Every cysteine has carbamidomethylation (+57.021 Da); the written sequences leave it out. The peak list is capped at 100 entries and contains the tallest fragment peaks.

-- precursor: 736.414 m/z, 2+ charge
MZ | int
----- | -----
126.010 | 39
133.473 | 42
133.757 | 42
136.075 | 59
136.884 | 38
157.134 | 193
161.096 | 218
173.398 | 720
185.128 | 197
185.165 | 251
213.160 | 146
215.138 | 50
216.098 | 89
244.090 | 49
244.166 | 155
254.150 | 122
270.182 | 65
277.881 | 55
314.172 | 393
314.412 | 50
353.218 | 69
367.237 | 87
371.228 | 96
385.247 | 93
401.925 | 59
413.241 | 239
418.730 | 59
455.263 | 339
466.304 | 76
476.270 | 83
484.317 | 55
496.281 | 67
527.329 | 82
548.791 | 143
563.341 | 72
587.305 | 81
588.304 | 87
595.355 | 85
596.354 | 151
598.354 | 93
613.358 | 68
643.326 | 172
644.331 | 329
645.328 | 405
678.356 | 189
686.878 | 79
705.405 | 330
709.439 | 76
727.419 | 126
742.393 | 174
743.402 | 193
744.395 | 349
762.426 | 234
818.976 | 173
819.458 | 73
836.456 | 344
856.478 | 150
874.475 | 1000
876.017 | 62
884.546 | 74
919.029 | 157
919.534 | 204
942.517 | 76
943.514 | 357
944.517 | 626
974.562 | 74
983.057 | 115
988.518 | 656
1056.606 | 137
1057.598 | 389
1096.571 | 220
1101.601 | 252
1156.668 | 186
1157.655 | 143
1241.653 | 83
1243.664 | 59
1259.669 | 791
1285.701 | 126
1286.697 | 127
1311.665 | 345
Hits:
  VLGTLNPVAMLSEK | near certain, 99%
PTMs: none | Theoretical neutral mass: 1470.8116 Da | Intensity explained: 28% | Bonds covered: 8 of 13 | Protein: Cysteine desulfurase (sufS, A0A0D8FY97) | Species: Ferrimicrobium acidiphilum | Specificity: one end was not made by the enzyme
Peaks accounted for: 185.165 a2; 213.160 b2; 270.182 b3; 353.218 b4-H2O; 371.228 b4; 385.247 internal-LGTL; 466.304 b5-H2O; 476.270 y4; 484.317 b5; 598.354 b6; 678.356 y6; 686.878 y13(2+); 727.419 precursor-H2O(2+); 874.475 y8; 988.518 y9; 1101.601 y10; 1241.653 y12-H2O; 1259.669 y12

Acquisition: Biological source: Ferrimicrobium acidiphilum DSM 19497. Conditions of this sample: run type: fraction series; strain: DSM 19497; material: cells; fraction: basic reverse phase fraction 04. Peptides were produced with trypsin as the protease. Spectra from Orbitrap Fusion, fragmentation method HCD.